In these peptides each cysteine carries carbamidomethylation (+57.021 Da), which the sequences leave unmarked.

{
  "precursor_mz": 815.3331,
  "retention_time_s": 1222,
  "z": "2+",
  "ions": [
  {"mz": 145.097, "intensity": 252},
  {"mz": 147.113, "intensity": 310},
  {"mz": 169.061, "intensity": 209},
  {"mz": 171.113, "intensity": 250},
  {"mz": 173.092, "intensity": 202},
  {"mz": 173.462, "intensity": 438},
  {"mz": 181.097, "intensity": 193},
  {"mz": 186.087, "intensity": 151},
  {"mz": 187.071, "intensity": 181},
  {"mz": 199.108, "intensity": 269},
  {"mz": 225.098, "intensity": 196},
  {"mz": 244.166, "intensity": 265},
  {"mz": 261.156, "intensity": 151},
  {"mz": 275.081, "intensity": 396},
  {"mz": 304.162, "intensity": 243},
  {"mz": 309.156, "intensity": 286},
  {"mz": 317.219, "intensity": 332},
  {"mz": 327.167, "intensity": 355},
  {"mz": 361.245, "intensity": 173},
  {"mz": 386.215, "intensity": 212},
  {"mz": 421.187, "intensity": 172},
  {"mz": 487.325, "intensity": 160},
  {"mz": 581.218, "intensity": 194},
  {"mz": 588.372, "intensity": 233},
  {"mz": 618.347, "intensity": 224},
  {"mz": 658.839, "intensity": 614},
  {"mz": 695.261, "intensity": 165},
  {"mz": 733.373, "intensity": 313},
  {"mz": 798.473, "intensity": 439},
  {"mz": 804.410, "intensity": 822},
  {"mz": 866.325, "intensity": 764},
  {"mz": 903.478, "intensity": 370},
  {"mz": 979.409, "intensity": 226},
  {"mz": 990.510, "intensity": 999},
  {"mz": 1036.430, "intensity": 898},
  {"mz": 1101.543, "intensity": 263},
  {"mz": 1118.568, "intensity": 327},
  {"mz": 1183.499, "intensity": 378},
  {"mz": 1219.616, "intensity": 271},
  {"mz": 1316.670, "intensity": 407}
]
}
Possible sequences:
1. TANCFGLGNNCCNK, probability 0.99
Mods: only the fixed ones
Molecular formula: C63H100N22O23S3
Monoisotopic mass: 1628.6494 Da
Intensity explained: 28%
Bonds covered: 10 of 13
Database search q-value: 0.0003
Neutral mass: 1628.652 Da
Order not shown by the fragments: T1-A2, N3-C4, G8-N9
Annotation: y9 1036.43; y7 866.33; y10 1183.50; y1 147.11; a2 145.10; y8 979.41; b2 173.09; y4 581.22; y3 421.19; y5 695.26; y2 261.16

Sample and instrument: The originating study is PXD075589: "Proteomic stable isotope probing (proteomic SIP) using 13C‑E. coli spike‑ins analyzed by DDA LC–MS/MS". Conditions of this sample: organism: mouse gut microbiome with Escherichia coli spike-in; material: feces peptides spiked with E. coli peptides; treatment: 13C-labeled E. coli peptide spike-in; dose: 2 atom% 13C. Proteolytic enzyme: trypsin. These are HCD spectra acquired on Orbitrap Fusion.